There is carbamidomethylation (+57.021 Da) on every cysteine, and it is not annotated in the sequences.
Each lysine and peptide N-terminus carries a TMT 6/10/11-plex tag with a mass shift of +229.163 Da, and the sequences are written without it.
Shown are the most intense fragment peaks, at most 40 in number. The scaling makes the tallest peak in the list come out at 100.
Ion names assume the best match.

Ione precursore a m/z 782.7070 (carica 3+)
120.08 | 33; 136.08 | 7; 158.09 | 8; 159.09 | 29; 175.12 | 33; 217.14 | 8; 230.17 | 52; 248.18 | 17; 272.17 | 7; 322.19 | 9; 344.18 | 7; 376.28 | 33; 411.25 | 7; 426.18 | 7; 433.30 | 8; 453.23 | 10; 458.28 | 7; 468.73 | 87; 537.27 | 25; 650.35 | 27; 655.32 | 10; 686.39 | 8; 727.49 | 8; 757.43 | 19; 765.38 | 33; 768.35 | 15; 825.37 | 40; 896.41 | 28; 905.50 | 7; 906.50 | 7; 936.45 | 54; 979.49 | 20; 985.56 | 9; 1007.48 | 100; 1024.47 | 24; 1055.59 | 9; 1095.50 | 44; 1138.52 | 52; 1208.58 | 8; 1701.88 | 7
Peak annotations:
175.12,y1 +R
322.19,y2 +F
453.23,y3 +M
768.35,y5 +WE
825.37,y6 +G
896.41,y7 +A
1024.47,y8 +Q
1095.50,y9 +A
1208.58,y10 +I
537.27,b2 +FC
650.35,b3 +I
765.38,b4 +D
936.45,b6 +NG
1007.48,b7 +A
1138.52,b8 +M
158.09,y1-NH3
979.49,a7
120.08,Imm-F
159.09,Imm-W
230.17,cleaved tag
Potential peptides:
#1 FCIDNGAMIAQAGWEMFR | 99%
Elemental formula: C101[13C]4H157N26[15N]O28S3
Backbone bonds with an ion: 14 of 17
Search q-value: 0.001
Protein match: tRNA N6-adenosine threonylcarbamoyltransferase (OSGEP, Q9NPF4)
Protein's organism: Homo sapiens
Observed mass: 2345.099 Da

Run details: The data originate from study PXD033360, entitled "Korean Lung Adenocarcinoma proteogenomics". Sampled organism(s): Homo sapiens. Sample conditions: material: lung tissue; clinical group: never-smoker lung adenocarcinoma without EGFR or ALK alteration; extract: tryptic peptides, high-pH reversed-phase fraction, global proteome; fraction: 15. For digestion, trypsin was used. Spectra from Q Exactive, fragmentation method HCD.